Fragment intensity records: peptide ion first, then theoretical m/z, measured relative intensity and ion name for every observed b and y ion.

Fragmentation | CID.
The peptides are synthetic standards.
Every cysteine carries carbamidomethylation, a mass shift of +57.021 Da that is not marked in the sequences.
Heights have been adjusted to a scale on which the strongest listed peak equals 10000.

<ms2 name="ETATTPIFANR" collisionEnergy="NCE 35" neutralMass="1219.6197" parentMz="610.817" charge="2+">
<mzs>231.098 289.162 302.135 359.206 360.199 403.182 409.730 460.253 495.772 504.230 507.267 620.352 714.367 717.404 818.452 919.500 990.537</mzs>
<intensities>100 400 100 300 900 300 300 100 200 700 1700 100 100 10000 1700 700 500</intensities>
<ion>"b2" "y2" "b3" "y6++" "y3" "b4" "y7++" "y8++" "y9++" "b5" "y4" "y5" "b7" "y6" "y7" "y8" "y9"</ion>
</ms2>

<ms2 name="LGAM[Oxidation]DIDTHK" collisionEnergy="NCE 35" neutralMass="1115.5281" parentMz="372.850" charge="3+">
<mzs>147.113 171.113 193.113 242.150 250.627 284.172 307.169 364.682 385.219 389.185 438.200 473.719 485.719 500.246 502.229 504.212 613.330 728.357</mzs>
<intensities>200 300 200 700 200 1600 2200 500 400 200 1000 1801 600 1200 10000 3301 200 100</intensities>
<ion>"y1" "b2" "y3++" "b3" "y4++" "y2" "y5++" "y6++" "y3" "b4" "y7++" "y8++" "b9++" "y4" "y9++" "b5" "y5" "y6"</ion>
</ms2>

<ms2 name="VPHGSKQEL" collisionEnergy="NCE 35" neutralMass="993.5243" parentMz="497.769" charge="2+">
<mzs>334.187 391.209 399.709 432.222 448.235 661.352 798.410</mzs>
<intensities>300 300 10000 300 600 300 200</intensities>
<ion>"b3" "b4" "y7++" "b8++" "y8++" "y6" "y7"</ion>
</ms2>

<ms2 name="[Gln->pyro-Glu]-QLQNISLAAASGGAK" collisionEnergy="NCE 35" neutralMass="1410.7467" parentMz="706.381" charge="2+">
<mzs>275.171 332.193 353.182 416.730 419.225 467.225 473.272 490.262 530.293 561.299 580.309 594.323 632.336 650.865 667.341 745.420 780.425 832.452 851.462 922.499 945.536 993.536 1059.579 1080.568 1137.590 1194.611 1265.648</mzs>
<intensities>200 600 400 100 1600 1400 300 1801 100 2600 8398 500 3501 4099 1000 1400 400 10000 2200 1600 600 1200 300 600 100 100 600</intensities>
<ion>"y3" "y4" "b3" "y10++" "y5" "b4" "y11++" "y6" "y12++" "y7" "b5" "y13++" "y8" "y14++" "b6" "y9" "b7" "y10" "b8" "b9" "y11" "b10" "y12" "b11" "b12" "b13" "b14"</ion>
</ms2>

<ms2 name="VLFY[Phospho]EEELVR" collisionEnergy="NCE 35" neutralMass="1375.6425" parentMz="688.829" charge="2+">
<mzs>213.160 274.187 360.228 387.271 516.314 582.752 603.258 639.294 645.357 732.300 774.399 861.343 990.386 1017.429 1103.470 1164.497 1202.538</mzs>
<intensities>300 400 200 700 700 10000 600 1300 700 300 1000 400 600 1899 600 3501 2000</intensities>
<ion>"b2" "y2" "b3" "y3" "y4" "y8++" "b4" "y9++" "y5" "b5" "y6" "b6" "b7" "y7" "b8" "y8" "b9"</ion>
</ms2>

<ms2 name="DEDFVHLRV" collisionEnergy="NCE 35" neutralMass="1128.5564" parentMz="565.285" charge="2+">
<mzs>245.077 262.669 274.187 312.203 360.104 385.737 387.271 428.695 443.251 507.172 507.772 524.330 606.241 623.399 743.299 770.467 856.384 885.494</mzs>
<intensities>2100 1100 1400 300 3401 2100 3101 100 5498 8701 5801 10000 1200 4900 2100 2300 1500 2400</intensities>
<ion>"b2" "y4++" "y2" "y5++" "b3" "y6++" "y3" "b7++" "y7++" "b4" "y8++" "y4" "b5" "y5" "b6" "y6" "b7" "y7"</ion>
</ms2>

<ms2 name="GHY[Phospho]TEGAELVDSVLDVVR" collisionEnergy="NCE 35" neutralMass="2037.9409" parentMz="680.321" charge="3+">
<mzs>244.645 274.187 350.721 373.256 394.237 438.117 451.751 463.158 488.283 501.285 519.700 539.165 557.827 569.234 601.367 622.348 626.748 657.867 668.208 670.264 700.435 719.798 725.229 750.899 776.340 787.467 796.266 801.423 833.853 883.388 902.494 925.309 932.922 1001.563 1038.393 1114.647 1137.461</mzs>
<intensities>500 900 100 900 100 200 1300 500 6201 900 3301 700 900 5400 10000 800 3601 2200 4299 2600 1500 4800 400 200 6499 2000 600 500 2300 3201 4700 600 5000 800 800 200 200</intensities>
<ion>"y4++" "y2" "y6++" "y3" "y7++" "b3" "y8++" "b8++" "y4" "y9++" "b9++" "b4" "y10++" "b10++" "y5" "y11++" "b11++" "y12++" "b5" "b12++" "y6" "b13++" "b6" "y14++" "b14++" "y7" "b7" "y15++" "b15++" "b16++" "y8" "b8" "b17++" "y9" "b9" "y10" "b10"</ion>
</ms2>

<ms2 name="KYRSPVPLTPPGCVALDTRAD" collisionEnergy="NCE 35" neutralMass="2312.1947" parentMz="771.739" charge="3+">
<mzs>414.740 462.231 471.282 521.806 535.299 570.332 577.258 587.780 632.352 636.306 647.369 686.830 690.342 727.385 731.420 743.372 761.379 791.898 812.437 828.473 860.447 868.979 926.493 933.475 941.557 977.017 1020.478 1042.604 1077.499 1093.057 1174.552 1271.605 1372.653</mzs>
<intensities>100 3101 600 1899 100 500 600 400 200 10000 300 1000 600 900 1899 1600 600 800 700 200 500 600 3701 100 800 100 200 2900 300 600 1400 1899 200</intensities>
<ion>"b7++" "y4" "b8++" "b9++" "b4" "b10++" "y5" "y11++" "b5" "y12++" "b12++" "y13++" "y6" "b13++" "b6" "y14++" "y7" "y15++" "b15++" "b7" "y8" "b16++" "b17++" "y18++" "b8" "b18++" "y9" "b9" "y10" "y20++" "y11" "y12" "y13"</ion>
</ms2>

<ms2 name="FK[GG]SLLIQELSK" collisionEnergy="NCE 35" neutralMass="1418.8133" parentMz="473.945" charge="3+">
<mzs>147.113 234.145 302.669 347.229 352.211 359.211 390.214 408.753 415.753 515.811 537.303 590.330 593.845 604.330 637.361 703.414 717.414 816.498 830.498</mzs>
<intensities>400 1400 1600 800 2900 6099 200 7002 1500 100 1400 1400 2200 10000 1500 9102 3501 1000 200</intensities>
<ion>"y1" "y2" "y5++" "y3" "b5++" "y6++" "b2" "b6++" "y7++" "y9++" "b8++" "b4" "b9++" "y5" "b10++" "b5" "y6" "b6" "y7"</ion>
</ms2>

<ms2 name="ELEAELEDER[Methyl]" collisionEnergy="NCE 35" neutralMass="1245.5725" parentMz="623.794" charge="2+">
<mzs>189.135 243.134 318.177 338.169 372.177 402.690 433.204 438.209 443.214 502.730 559.272 562.247 572.256 675.331 685.340 804.373 814.383 875.411 929.410 1004.453 1058.452</mzs>
<intensities>500 600 1500 100 800 700 4099 400 800 2400 1400 7202 1700 10000 1600 5498 1100 4299 1600 2500 500</intensities>
<ion>"y1" "b2" "y2" "y5++" "b3" "y6++" "y3" "y7++" "b4" "y8++" "y9++" "y4" "b5" "y5" "b6" "y6" "b7" "y7" "b8" "y8" "b9"</ion>
</ms2>

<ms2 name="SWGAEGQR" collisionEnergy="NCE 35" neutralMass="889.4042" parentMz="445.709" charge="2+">
<mzs>175.119 274.119 331.140 360.199 402.177 489.242 531.220 560.279 617.300</mzs>
<intensities>200 5298 500 800 1200 1200 400 600 10000</intensities>
<ion>"y1" "b2" "b3" "y3" "b4" "y4" "b5" "y5" "y6"</ion>
</ms2>

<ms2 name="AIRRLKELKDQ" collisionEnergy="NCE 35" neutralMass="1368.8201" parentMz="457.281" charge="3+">
<mzs>147.076 185.128 195.603 249.169 262.103 369.758 390.198 434.280 437.256 490.822 503.282 515.306 554.869 593.357 610.415 612.383 632.325</mzs>
<intensities>500 300 200 200 500 500 400 1100 900 700 300 100 3899 200 300 10000 100</intensities>
<ion>"y1" "b2" "y3++" "b4++" "y2" "b6++" "y3" "b7++" "y7++" "b8++" "y4" "y8++" "b9++" "y9++" "b5" "b10++" "y5"</ion>
</ms2>

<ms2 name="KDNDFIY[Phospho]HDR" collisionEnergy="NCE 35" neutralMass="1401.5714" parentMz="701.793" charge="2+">
<mzs>244.129 290.146 358.172 367.179 392.163 427.205 465.697 473.199 488.694 523.211 557.224 580.232 614.737 620.267 637.746 670.234 733.352 783.319 930.387 976.381 1045.414 1113.440 1159.457 1228.467 1274.484</mzs>
<intensities>1000 1000 600 300 600 3601 800 5801 300 900 600 4600 600 2300 7598 9702 2100 4399 10000 900 1899 500 1400 4199 1000</intensities>
<ion>"b2" "y2" "b3" "b6++" "y5++" "y3" "y6++" "b4" "b7++" "y7++" "b8++" "y8++" "b9++" "b5" "y9++" "y4" "b6" "y5" "y6" "b7" "y7" "b8" "y8" "b9" "y9"</ion>
</ms2>